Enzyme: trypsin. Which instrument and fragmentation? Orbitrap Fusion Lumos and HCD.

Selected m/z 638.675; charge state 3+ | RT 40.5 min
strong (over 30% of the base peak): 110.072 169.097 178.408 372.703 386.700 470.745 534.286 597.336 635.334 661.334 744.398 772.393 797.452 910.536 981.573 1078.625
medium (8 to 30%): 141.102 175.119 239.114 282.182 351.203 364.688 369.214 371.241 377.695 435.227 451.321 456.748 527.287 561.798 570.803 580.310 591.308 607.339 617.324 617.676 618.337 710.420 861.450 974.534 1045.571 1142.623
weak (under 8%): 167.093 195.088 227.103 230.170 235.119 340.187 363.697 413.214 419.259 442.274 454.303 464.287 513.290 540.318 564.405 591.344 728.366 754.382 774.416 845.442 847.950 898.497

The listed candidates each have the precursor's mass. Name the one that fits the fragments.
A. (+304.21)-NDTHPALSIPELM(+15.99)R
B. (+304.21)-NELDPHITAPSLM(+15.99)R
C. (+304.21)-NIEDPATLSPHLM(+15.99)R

A, peptide (+304.21)-NDTHPALSIPELM(+15.99)R.

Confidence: high
Marked peaks:
* 110.072 = immonium H
* 141.102 = PA-CO internal
* 169.097 = PA internal
* 175.119 = y1
* 227.103 = PE internal
* 235.119 = HP internal
* 239.114 = TH internal
* 282.182 = PAL internal
* 340.187 = IPE internal
* 369.214 = PALS internal
* 371.241 = y3-CH4SO
* 377.695 = b4-H2O^2
* 386.700 = b4^2
* 419.259 = b1
* 435.227 = b5^2
* 470.745 = b6^2
* 527.287 = b7^2
* 534.286 = b2
* 561.798 = b8-H2O^2
* 570.803 = b8^2
* 597.336 = y5-CH4SO
* 607.339 = a3
* 617.324 = b3-H2O
* 618.337 = b9-H2O^2
* 635.334 = b3
* 661.334 = y5
* 710.420 = y6-CH4SO
* 744.398 = a4
* 754.382 = b4-H2O
* 772.393 = b4
* 774.416 = y6
* 797.452 = y7-CH4SO
* 861.450 = y7
* 910.536 = y8-CH4SO
* 974.534 = y8
* 981.573 = y9-CH4SO
* 1045.571 = y9
* 1078.625 = y10-CH4SO
* 1142.623 = y10